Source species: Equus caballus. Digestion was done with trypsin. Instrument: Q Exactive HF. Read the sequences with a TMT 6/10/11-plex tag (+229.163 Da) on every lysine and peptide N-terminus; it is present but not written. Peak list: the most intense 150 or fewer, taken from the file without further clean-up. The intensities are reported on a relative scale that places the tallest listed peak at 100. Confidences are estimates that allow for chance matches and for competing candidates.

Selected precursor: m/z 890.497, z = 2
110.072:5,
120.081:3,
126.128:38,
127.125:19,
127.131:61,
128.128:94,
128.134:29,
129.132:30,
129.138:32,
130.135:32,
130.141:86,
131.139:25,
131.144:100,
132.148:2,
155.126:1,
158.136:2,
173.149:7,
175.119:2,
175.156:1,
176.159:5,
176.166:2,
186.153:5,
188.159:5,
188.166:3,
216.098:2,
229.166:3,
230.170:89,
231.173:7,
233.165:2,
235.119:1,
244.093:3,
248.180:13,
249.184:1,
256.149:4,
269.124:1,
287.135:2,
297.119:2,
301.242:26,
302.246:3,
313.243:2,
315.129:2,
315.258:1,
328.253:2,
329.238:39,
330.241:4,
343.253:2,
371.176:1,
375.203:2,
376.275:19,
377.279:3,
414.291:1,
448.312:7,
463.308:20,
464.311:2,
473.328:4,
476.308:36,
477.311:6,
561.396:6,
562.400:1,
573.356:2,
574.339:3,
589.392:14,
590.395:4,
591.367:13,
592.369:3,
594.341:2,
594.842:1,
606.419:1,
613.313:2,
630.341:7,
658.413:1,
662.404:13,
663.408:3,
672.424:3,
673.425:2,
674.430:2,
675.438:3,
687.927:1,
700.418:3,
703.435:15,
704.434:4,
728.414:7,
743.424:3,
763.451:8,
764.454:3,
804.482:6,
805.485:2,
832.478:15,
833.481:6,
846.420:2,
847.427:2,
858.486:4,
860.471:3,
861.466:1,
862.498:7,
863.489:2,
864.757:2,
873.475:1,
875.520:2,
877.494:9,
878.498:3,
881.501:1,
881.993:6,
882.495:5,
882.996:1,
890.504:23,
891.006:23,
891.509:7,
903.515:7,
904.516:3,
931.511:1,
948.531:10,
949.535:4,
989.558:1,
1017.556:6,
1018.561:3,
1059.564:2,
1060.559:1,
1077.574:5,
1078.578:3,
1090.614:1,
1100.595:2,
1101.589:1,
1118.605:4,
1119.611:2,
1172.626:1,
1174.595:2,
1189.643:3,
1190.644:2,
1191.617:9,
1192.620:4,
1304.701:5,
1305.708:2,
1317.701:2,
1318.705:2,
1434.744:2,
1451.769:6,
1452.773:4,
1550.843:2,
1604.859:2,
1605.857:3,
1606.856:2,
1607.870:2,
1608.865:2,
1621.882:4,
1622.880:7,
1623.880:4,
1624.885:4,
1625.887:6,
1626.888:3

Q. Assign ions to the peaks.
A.
m/z 120.081: F immonium
m/z 126.128: tag reporter
m/z 127.125: tag reporter
m/z 127.131: tag reporter
m/z 128.128: tag reporter
m/z 128.134: tag reporter
m/z 129.132: tag reporter
m/z 129.138: tag reporter
m/z 130.135: tag reporter
m/z 130.141: tag reporter
m/z 131.139: tag reporter
m/z 131.144: tag reporter
m/z 132.148: tag reporter 13C
m/z 216.098: internal NT
m/z 230.170: tag ion
m/z 231.173: tag ion 13C
m/z 244.093: internal NE
m/z 269.124: internal ANT-18
m/z 287.135: internal ANT
m/z 297.119: internal NEA-18
m/z 301.242: a(1)
m/z 302.246: a(1) 13C
m/z 315.129: internal NEA
m/z 329.238: b(1)
m/z 330.241: b(1) 13C
m/z 375.203: internal FLN
m/z 376.275: y(1)
m/z 377.279: y(1) 13C
m/z 448.312: a(2)
m/z 463.308: y(2)
m/z 464.311: y(2) 13C
m/z 476.308: b(2)
m/z 477.311: b(2) 13C
m/z 561.396: a(3)
m/z 562.400: a(3) 13C
m/z 573.356: y(3)-18
m/z 574.339: y(3)-17
m/z 589.392: b(3)
m/z 590.395: b(3) 13C
m/z 591.367: y(3)
m/z 592.369: y(3) 13C
m/z 662.404: y(4)
m/z 663.408: y(4) 13C
m/z 675.438: a(4)
m/z 703.435: b(4)
m/z 704.434: b(4) 13C
m/z 763.451: y(5)
m/z 764.454: y(5) 13C
m/z 804.482: a(5)
m/z 805.485: a(5) 13C
m/z 832.478: b(5)
m/z 833.481: b(5) 13C
m/z 860.471: y(6)-17
m/z 861.466: y(6)-17 13C
m/z 875.520: a(6)
m/z 877.494: y(6)
m/z 878.498: y(6) 13C
m/z 881.501: precursor-18(2+)
m/z 881.993: precursor-17(2+)
m/z 882.495: precursor-17(2+) 13C
m/z 882.996: precursor-17(2+) 13C2
m/z 890.504: precursor(2+)
m/z 891.006: precursor(2+) 13C
m/z 891.509: precursor(2+) 13C2
m/z 903.515: b(6)
m/z 904.516: b(6) 13C
m/z 931.511: y(7)-17
m/z 948.531: y(7)
m/z 949.535: y(7) 13C
m/z 989.558: a(7)
m/z 1017.556: b(7)
m/z 1018.561: b(7) 13C
m/z 1059.564: y(8)-18
m/z 1060.559: y(8)-18 13C
m/z 1077.574: y(8)
m/z 1078.578: y(8) 13C
m/z 1090.614: a(8)
m/z 1100.595: b(8)-18
m/z 1118.605: b(8)
m/z 1119.611: b(8) 13C
m/z 1172.626: b(9)-17
m/z 1174.595: y(9)-17
m/z 1189.643: b(9)
m/z 1190.644: b(9) 13C
m/z 1191.617: y(9)
m/z 1192.620: y(9) 13C
m/z 1304.701: y(10)
m/z 1305.708: y(10) 13C
m/z 1317.701: b(10)
m/z 1318.705: b(10) 13C
m/z 1434.744: y(11)-17
m/z 1451.769: y(11)
m/z 1452.773: y(11) 13C

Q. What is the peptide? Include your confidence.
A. VFLNEANTAQSK [99%]

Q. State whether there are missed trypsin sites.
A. No site was missed.

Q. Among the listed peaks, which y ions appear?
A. y1, y2, y3, y4, y5, y6, y7, y8, y9, y10 and y11.